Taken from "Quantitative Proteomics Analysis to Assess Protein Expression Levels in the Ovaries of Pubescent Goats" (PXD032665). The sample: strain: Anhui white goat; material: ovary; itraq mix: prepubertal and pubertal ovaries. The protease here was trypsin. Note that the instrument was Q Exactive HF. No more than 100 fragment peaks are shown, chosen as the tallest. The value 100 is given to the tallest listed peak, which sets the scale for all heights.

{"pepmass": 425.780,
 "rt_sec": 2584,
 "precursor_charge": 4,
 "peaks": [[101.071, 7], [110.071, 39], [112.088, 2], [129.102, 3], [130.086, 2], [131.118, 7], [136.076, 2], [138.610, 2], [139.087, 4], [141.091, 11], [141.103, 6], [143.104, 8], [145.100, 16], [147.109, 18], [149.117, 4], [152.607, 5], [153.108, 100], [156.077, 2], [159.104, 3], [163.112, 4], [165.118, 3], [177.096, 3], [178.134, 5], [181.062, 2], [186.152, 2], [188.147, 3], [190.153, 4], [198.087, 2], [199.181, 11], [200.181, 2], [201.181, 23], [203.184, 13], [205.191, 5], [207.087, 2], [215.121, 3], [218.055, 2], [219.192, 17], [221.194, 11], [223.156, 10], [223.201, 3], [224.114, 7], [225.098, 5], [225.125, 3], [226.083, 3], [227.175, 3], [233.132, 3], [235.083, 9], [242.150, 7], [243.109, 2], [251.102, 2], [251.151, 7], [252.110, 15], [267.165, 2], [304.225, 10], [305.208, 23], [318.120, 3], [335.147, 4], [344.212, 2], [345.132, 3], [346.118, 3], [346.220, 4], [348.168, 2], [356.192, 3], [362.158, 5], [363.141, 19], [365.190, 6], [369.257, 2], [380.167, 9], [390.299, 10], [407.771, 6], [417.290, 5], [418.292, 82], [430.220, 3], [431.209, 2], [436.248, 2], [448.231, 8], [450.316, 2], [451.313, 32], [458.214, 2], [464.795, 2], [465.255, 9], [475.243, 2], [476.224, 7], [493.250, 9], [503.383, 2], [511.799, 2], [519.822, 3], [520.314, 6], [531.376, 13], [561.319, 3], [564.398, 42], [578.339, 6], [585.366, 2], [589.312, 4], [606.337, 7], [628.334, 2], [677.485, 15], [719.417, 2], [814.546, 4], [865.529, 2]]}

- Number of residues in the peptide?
  Residues: 9.

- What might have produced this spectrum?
  (+304.21)-LILQNHILK(+304.21) (confidence 0.99)

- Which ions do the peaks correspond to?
  451.313: y1; 564.398: y2; 677.485: y3; 814.546: y4; 407.771: y4 2+; 464.795: y5 2+; 585.366: y7 2+; 418.292: b1; 531.376: b2; 520.314: y6-NH3 2+; 390.299: a1; 503.383: a2; 356.192: int. LQN; 365.190: int. NHI; 380.167: int. QNH; 493.250: int. LQNH; 101.071: imm Q; 110.071: imm H; 305.208: tag ion